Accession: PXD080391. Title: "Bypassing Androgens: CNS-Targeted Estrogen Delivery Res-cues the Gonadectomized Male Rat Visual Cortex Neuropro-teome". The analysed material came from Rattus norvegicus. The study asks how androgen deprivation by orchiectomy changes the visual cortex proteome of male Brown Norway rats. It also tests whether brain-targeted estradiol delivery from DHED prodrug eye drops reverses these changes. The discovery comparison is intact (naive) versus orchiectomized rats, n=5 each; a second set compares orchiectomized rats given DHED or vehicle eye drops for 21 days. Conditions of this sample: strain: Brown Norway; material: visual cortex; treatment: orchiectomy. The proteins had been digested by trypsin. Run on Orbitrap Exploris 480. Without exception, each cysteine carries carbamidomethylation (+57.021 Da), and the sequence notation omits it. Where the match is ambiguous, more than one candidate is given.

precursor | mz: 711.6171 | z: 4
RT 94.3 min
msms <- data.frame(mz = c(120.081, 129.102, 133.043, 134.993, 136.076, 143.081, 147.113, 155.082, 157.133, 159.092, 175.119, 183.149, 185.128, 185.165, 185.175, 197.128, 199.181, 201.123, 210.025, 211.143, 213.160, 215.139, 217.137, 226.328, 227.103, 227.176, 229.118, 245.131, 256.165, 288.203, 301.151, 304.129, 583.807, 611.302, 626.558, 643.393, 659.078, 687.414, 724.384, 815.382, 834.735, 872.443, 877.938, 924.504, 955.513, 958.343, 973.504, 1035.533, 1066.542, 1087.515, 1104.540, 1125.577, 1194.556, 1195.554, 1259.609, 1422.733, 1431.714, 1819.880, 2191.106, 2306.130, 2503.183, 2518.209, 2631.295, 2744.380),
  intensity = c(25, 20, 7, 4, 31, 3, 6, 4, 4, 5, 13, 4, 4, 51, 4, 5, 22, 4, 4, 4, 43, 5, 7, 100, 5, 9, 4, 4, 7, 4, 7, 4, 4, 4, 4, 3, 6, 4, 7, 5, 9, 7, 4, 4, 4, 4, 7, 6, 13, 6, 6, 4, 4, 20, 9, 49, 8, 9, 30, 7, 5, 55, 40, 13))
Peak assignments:
175.12 → y1
1066.54 → y9
1431.71 → y12
2191.11 → y18
2306.13 → y19
2518.21 → y21
1259.61 → y21++
2631.30 → y22
2744.38 → y23
213.16 → b2
185.17 → a2
155.08 → int. PG
183.15 → int. LP-CO
199.18 → int. IL-CO
201.12 → int. LD-CO
211.14 → int. LP
227.18 → int. IL
229.12 → int. LD
120.08 → immonium F
136.08 → immonium Y
Candidates:
  VILPDDVRDFIEHLDRPPGSSYFR - very likely
PTMs: none; Chemical formula: C129H195N35O38; Theoretical neutral mass: 2842.4402 Da; Order taken from the database: P4-D5, V7-E12, H13-D15, R16-F23
Probable second peptide in the scan: MLLDPMGGIVMTNDGNAILR (3+), giving b2 245.13, y2 288.20, y6 643.39, b8 815.38, y9 973.50, y10 1104.54